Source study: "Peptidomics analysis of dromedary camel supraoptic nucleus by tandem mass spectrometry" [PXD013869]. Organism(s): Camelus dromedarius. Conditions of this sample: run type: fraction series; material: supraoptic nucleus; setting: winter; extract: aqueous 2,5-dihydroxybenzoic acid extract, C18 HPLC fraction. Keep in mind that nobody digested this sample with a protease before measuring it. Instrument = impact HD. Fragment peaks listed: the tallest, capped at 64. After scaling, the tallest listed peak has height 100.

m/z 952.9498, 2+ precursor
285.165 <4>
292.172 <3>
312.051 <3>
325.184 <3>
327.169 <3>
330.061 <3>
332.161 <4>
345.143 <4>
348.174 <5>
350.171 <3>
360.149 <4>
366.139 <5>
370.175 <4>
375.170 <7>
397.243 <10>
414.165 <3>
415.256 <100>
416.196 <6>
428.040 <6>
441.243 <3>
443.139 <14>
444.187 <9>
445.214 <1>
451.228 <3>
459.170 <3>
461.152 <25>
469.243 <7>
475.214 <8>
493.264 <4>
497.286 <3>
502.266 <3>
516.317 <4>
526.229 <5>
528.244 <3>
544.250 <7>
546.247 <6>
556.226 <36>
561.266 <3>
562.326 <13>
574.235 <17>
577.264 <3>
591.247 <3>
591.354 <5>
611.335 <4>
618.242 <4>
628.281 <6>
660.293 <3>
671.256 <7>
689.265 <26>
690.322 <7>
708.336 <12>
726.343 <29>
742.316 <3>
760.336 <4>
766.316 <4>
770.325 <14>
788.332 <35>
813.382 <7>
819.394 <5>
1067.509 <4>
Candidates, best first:
#1 EQPGNTVSTGQEDFPSVL 0.90
PTMs: none; Chemical formula: C81H125N21O32; Calculated mass: 1903.8800 Da; Bond coverage: 5 of 17; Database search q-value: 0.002; Taxon: Camelus dromedarius; Measured neutral mass: 1903.885 Da; Order taken from the database: E1-N5, T6-V7, T9-D13, P15-L18
Interpreted peaks: 415.26 is y(4), 562.33 is y(5), 526.23 is b(5), 726.34 is b(7), 813.38 is b(8), 397.24 is y(4)-H2O, 708.34 is b(7)-H2O, 327.17 is a(3), 332.16 is int(FPS), 370.18 is int(PGNT), 469.24 is int(PGNTV)